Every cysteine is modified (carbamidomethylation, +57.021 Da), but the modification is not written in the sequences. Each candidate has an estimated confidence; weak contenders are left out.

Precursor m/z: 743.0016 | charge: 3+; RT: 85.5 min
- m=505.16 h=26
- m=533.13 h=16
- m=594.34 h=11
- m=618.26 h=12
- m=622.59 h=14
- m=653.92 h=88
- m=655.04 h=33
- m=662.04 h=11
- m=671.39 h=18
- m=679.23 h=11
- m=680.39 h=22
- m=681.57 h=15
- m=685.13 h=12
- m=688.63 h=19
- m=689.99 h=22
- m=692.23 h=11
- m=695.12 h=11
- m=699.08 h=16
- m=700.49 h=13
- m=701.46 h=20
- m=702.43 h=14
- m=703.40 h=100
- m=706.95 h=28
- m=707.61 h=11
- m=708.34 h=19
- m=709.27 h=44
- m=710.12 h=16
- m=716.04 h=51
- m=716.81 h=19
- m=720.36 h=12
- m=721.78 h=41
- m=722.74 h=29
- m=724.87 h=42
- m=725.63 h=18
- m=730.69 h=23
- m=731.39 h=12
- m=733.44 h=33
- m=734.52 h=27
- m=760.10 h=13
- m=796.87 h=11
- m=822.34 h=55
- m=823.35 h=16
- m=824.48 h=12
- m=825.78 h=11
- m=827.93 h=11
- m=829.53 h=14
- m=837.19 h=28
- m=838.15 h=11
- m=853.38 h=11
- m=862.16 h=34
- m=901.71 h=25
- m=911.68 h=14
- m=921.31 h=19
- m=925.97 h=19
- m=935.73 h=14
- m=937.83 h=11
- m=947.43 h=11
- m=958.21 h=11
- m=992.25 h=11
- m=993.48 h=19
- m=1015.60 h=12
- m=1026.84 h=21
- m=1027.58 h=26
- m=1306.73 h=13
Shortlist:
1) N(deam)GGFQPGLDAYNAVLDCVCR	0.85
Modified residues: deamidation on N1
Monoisotopic mass: 2225.9834 Da
Precursor mass error: -0.2 ppm
Observed mass: 2225.983 Da
Order not fixed by the main ion series: N1-F4, P6-N12, C17-C19
Annotated peaks:
- m=505.16 h=26 "b5"
- m=533.13 h=16 "n/a"
- m=594.34 h=11 "y4"
- m=618.26 h=12 "b12^2"
- m=622.59 h=14 "n/a"
- m=653.92 h=88 "b13^2"
- m=655.04 h=33 "n/a"
- m=662.04 h=11 "n/a"
- m=671.39 h=18 "n/a"
- m=679.23 h=11 "n/a"
- m=680.39 h=22 "n/a"
- m=681.57 h=15 "n/a"
- m=685.13 h=12 "n/a"
- m=688.63 h=19 "n/a"
- m=689.99 h=22 "n/a"
- m=692.23 h=11 "y5-17"
- m=695.12 h=11 "n/a"
- m=699.08 h=16 "n/a"
- m=700.49 h=13 "n/a"
- m=701.46 h=20 "n/a"
- m=702.43 h=14 "n/a"
- m=703.40 h=100 "b14^2"
- m=706.95 h=28 "n/a"
- m=707.61 h=11 "n/a"
- m=708.34 h=19 "n/a"
- m=709.27 h=44 "y5"
- m=710.12 h=16 "y5 iso1"
- m=716.04 h=51 "n/a"
- m=716.81 h=19 "n/a"
- m=720.36 h=12 "n/a"
- m=721.78 h=41 "n/a"
- m=722.74 h=29 "n/a"
- m=724.87 h=42 "n/a"
- m=725.63 h=18 "n/a"
- m=730.69 h=23 "n/a"
- m=731.39 h=12 "n/a"
- m=733.44 h=33 "n/a"
- m=734.52 h=27 "n/a"
- m=760.10 h=13 "b15^2"
- m=796.87 h=11 "n/a"
- m=822.34 h=55 "y6"
- m=823.35 h=16 "y6 iso1"
- m=824.48 h=12 "n/a"
- m=825.78 h=11 "n/a"
- m=827.93 h=11 "n/a"
- m=829.53 h=14 "n/a"
- m=837.19 h=28 "n/a"
- m=838.15 h=11 "n/a"
- m=853.38 h=11 "n/a"
- m=862.16 h=34 "y15^2"
- m=901.71 h=25 "n/a"
- m=911.68 h=14 "n/a"
- m=921.31 h=19 "y7"
- m=925.97 h=19 "y16^2"
- m=935.73 h=14 "n/a"
- m=937.83 h=11 "n/a"
- m=947.43 h=11 "n/a"
- m=958.21 h=11 "n/a"
- m=992.25 h=11 "y8"
- m=993.48 h=19 "n/a"
- m=1015.60 h=12 "n/a"
- m=1026.84 h=21 "b19^2"
- m=1027.58 h=26 "n/a"
- m=1306.73 h=13 "b13"

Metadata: The protease used was trypsin. Fragmentation was done with CID. Fragment tolerance: 0.5 m/z.